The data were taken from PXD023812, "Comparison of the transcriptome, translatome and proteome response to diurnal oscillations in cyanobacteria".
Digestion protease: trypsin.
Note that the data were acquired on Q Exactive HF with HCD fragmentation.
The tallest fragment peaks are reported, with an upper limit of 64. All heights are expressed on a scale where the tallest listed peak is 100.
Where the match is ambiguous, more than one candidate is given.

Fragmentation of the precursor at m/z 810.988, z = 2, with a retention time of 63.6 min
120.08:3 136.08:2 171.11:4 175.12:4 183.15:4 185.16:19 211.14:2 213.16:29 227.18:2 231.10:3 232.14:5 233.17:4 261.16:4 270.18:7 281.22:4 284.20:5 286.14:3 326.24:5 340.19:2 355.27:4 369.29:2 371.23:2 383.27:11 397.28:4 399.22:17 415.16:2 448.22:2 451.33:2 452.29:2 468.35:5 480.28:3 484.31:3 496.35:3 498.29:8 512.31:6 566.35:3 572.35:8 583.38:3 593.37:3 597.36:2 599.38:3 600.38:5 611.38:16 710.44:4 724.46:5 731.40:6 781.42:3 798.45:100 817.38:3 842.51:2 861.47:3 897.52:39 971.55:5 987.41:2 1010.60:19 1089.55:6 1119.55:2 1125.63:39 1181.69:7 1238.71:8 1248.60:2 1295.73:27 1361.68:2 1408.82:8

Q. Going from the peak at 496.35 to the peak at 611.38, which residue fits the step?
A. Observed 115.03, residue mass 115.03, matched to aspartate (D).

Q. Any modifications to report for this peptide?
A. No reportable modification.

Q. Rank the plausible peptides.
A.
* VLLGLDIVPEGLQVR	99%

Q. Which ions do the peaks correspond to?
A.
| m/z | ion |
|---|---|
| 175.12 | y1 |
| 572.35 | y5 |
| 798.45 | y7 |
| 897.52 | y8 |
| 1010.60 | y9 |
| 1125.63 | y10 |
| 1238.71 | y11 |
| 1295.73 | y12 |
| 1408.82 | y13 |
| 213.16 | b2 |
| 326.24 | b3 |
| 383.27 | b4 |
| 496.35 | b5 |
| 611.38 | b6 |
| 724.46 | b7 |
| 781.42 | y7-NH3 |
| 593.37 | b6-H2O |
| 185.16 | a2 |
| 355.27 | a4 |
| 468.35 | a5 |
| 583.38 | a6 |
| 171.11 | int LG |
| 227.18 | int LL |
| 284.20 | int LLG |
| 286.14 | int GLD |
| 397.28 | int LLGL |
| 399.22 | int LGLD |